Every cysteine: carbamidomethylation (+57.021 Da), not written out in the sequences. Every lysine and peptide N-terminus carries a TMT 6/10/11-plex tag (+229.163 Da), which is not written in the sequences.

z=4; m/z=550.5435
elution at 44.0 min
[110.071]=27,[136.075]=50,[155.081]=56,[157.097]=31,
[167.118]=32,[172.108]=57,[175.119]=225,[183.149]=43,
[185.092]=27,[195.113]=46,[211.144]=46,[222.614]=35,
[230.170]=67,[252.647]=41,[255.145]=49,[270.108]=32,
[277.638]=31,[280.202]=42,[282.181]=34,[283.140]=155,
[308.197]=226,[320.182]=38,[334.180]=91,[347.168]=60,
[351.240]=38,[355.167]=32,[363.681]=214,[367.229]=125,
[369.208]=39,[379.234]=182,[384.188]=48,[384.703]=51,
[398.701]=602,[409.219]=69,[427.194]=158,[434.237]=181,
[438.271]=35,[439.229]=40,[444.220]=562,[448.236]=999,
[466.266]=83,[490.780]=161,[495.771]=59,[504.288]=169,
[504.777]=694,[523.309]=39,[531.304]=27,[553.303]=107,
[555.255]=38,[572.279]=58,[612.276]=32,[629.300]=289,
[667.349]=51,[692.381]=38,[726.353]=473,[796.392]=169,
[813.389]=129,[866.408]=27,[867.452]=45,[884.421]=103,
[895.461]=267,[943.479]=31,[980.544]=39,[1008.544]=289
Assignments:
m/z 110.071: immonium H
m/z 136.075: immonium Y
m/z 155.081: internal-PG
m/z 157.097: internal-SP-CO
m/z 167.118: internal-PP-CO
m/z 175.119: y1
m/z 183.149: internal-IP-CO
m/z 185.092: internal-SP
m/z 195.113: internal-PP
m/z 211.144: internal-IP
m/z 222.614: y4^2
m/z 230.170: cleaved tag
m/z 252.647: b2^2
m/z 270.108: internal-PGD
m/z 277.638: y5-H2O^2
m/z 282.181: internal-PLA
m/z 283.140: internal-PGQ
m/z 308.197: internal-IPP
m/z 334.180: b3^2
m/z 347.168: y3
m/z 355.167: y7-NH3^2
m/z 363.681: y7^2
m/z 367.229: b1
m/z 369.208: b7^3
m/z 379.234: internal-PPLA
m/z 398.701: b4^2
m/z 427.194: y4-NH3
m/z 439.229: b5-H2O^2
m/z 444.220: y4
m/z 448.236: b5^2
m/z 466.266: internal-PPLAS
m/z 495.771: b6-H2O^2
m/z 504.288: b2
m/z 504.777: b6^2
m/z 553.303: b7^2
m/z 555.255: y5-NH3
m/z 572.279: y5
m/z 612.276: y6-NH3
m/z 629.300: y6
m/z 667.349: b3
m/z 726.353: y7
m/z 796.392: b4
m/z 813.389: y8
m/z 866.408: y9-H2O
m/z 884.421: y9
m/z 895.461: b5
m/z 1008.544: b6
Top candidate: HHYEVIPPLASPGQPGDR (prob. 0.99)
Molecular formula: C96[13C]4H152N27[15N]O28
Calculated mass: 2198.1435 Da
Error: +0.6 ppm
Matched intensity: 88%
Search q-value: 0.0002
From protein: Proton-activated chloride channel (Pacc1, Q9D771)
Taxon: Mus musculus
Order not shown by the fragments: P8-L9, G16-D17

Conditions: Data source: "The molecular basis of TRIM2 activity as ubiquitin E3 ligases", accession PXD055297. Species in the dataset: Homo sapiens and Mus musculus. Experimental condition: method: TMT isobaric labelling, high pH reversed-phase fractionation, nanoLC-MS/MS DDA; fraction: fraction 10. The proteins underwent trypsin digestion. Fragmentation method: HCD.